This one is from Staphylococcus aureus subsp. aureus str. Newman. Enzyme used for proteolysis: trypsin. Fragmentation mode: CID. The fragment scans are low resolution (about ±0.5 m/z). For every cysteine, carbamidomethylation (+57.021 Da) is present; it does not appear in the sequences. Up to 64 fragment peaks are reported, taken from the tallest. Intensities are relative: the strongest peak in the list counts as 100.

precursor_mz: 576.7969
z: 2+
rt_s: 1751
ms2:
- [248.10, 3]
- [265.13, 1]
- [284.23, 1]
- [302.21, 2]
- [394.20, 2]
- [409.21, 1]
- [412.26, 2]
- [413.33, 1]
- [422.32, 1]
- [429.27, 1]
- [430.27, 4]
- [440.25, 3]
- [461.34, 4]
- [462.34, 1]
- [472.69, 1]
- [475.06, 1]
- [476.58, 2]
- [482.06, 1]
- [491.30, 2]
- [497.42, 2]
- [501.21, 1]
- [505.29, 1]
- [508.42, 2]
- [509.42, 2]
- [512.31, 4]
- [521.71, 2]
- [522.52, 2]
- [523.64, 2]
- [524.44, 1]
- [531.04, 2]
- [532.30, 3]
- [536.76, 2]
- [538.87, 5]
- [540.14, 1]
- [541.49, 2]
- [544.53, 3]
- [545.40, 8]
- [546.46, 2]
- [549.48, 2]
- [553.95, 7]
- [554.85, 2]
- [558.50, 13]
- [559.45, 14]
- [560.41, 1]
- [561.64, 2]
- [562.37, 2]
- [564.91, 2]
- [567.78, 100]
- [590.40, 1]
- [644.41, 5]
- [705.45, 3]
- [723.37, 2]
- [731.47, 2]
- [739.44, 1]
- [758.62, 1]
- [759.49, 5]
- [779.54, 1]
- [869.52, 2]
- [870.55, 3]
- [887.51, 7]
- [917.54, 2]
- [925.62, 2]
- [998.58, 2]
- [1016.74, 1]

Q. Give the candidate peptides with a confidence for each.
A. EK(+8)QDVDQFK(+8)
Reliability: 99%

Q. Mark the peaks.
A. 430.27 y3 | 545.40 y4 | 644.41 y5 | 759.49 y6 | 887.51 y7 | 512.31 y8++ | 394.20 b3 | 723.37 b6 | 870.55 y7-NH3 | 248.10 b2-H2O | 705.45 b6-H2O | 567.78 prec-H2O++ | 546.46 y4 13C